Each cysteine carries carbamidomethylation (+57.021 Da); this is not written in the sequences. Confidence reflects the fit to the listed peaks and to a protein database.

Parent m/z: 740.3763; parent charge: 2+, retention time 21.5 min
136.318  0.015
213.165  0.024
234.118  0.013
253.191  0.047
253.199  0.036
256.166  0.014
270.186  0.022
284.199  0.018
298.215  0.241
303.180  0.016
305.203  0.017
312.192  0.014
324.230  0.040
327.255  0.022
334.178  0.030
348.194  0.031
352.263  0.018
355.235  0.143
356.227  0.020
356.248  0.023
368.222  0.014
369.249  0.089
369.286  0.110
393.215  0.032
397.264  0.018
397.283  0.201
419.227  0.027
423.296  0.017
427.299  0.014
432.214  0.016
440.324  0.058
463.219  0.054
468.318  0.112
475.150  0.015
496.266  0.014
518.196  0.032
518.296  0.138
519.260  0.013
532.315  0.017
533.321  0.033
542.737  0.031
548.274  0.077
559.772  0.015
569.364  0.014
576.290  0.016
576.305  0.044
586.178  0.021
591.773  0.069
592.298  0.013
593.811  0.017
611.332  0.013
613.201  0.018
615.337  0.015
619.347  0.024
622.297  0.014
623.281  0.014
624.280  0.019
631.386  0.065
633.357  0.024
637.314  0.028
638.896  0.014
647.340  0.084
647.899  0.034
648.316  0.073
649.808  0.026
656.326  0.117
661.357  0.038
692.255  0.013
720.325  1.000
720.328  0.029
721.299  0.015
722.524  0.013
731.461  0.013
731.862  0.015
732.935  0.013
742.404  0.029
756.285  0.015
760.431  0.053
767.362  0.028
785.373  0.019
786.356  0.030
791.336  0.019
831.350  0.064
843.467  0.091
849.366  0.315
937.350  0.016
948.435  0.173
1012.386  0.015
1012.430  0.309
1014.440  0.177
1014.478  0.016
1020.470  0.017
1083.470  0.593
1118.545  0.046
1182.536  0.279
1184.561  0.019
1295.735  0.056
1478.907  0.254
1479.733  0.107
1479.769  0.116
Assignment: IAIVAYEPDDM(+15.99)VK (near certain)
Calculated mass: 1478.7327 Da
Mass error: +3.6 ppm
Explained intensity: 63%
Bond coverage: 8 of 12
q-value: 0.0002
Observed mass: 1478.738 Da
Assignments: y3 (393.215), y5 (623.281), y6 (720.325), y7 (849.366), y8 (1012.430), y9 (1083.470), y10 (1182.536), y10 2+ (591.773), y11 2+ (648.316), b3 (298.215), b4 (397.283), b5 (468.318), b6 (631.386), b7 (760.431), y6-CH4SO (656.326), y7-CH4SO (785.373), y7-H2O (831.350), y8-CH4SO (948.435), y10-CH4SO (1118.545), y10-CH4SO 2+ (559.772), b7-H2O (742.404), a4 (369.286), a5 (440.324), precursor-NH3 2+ (731.862), int(AIV) (284.199), int(VAY) (334.178), int(AIVA) (355.235), int(VAYE) (463.219), int(PDDM(+15.99)) (475.150)

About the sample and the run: The digestion used trypsin. Instrument used: timsTOF Pro.